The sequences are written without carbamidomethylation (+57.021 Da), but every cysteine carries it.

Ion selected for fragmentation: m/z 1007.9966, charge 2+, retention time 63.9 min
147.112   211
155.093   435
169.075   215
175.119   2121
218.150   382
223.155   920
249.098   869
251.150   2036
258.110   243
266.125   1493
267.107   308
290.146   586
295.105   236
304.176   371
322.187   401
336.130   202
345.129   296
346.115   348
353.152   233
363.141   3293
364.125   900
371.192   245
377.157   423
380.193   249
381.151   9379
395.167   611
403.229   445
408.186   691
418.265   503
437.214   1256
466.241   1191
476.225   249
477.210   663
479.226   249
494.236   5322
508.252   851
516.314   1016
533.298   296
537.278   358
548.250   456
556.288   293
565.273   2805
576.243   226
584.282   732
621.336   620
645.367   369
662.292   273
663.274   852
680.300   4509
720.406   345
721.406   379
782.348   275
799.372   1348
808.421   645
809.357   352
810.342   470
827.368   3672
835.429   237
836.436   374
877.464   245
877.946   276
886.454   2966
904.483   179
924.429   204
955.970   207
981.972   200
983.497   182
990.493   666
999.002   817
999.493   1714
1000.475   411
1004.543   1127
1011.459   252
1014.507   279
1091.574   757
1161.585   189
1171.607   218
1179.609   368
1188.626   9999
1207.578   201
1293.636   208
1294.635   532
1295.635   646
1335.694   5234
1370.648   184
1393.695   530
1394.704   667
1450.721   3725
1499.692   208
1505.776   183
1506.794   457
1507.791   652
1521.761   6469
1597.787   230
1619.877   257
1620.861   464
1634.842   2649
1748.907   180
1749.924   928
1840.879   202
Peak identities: 175.119 y1, 290.146 y2, 403.229 y3, 516.314 y4, 808.421 y6, 1004.543 y8, 1091.574 y9, 1188.626 y10, 1335.694 y11, 1450.721 y12, 1521.761 y13, 1634.842 y14, 886.454 y15++, 381.151 b3, 494.236 b4, 565.273 b5, 680.300 b6, 827.368 b7, 924.429 b8, 1011.459 b9, 1207.578 b11, 1370.648 b12, 1499.692 b13, 1840.879 b16, 1171.607 y10-NH3, 877.946 y15-NH3++, 363.141 b3-H2O, 364.125 b3-NH3, 476.225 b4-H2O, 477.210 b4-NH3, 548.250 b5-NH3, 662.292 b6-H2O, 663.274 b6-NH3, 809.357 b7-H2O, 810.342 b7-NH3, 466.241 a4, 537.278 a5, 799.372 a7, 999.002 p-H2O++, 999.493 p-NH3++, 223.155 int HL-CO, 249.098 int EH-H2O, 251.150 int HL, 267.107 int EH, 322.187 int HLA, 380.193 int EHL, 437.214 int HLAD
First choice: NEHLADFPSPVYELIDR
Confidence in the match: 0.99
Other possibilities: none found
Chemical formula: C91H135N23O29; Explained intensity: 80%; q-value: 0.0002; Source protein: GH18 domain-containing protein (PSYICH_LOCUS14919, A0A9P0D8C6); Neutral mass: 2013.979 Da; Residues whose order the peaks leave open: N1-E2, P10-V11
Probable second peptide in the scan: HQEIIVDFQEQIDSLAK/2 at m/z 1007.02, with 147.112 y1, 218.150 y2, 266.125 b2, 395.167 b3, 418.265 y4, 508.252 b4, 621.336 b5, 720.406 b6, 835.429 b7, 1293.636 y11, 1505.776 y13

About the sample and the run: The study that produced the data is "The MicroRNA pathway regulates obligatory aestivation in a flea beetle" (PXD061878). Organism of origin: Psylliodes chrysocephalus. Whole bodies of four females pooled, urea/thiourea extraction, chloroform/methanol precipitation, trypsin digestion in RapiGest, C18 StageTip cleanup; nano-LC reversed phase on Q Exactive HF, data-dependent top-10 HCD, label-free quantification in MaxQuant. The sample: material: whole body, adult females (pool of 4). The peptides result from digestion with trypsin. Fragmentation | HCD.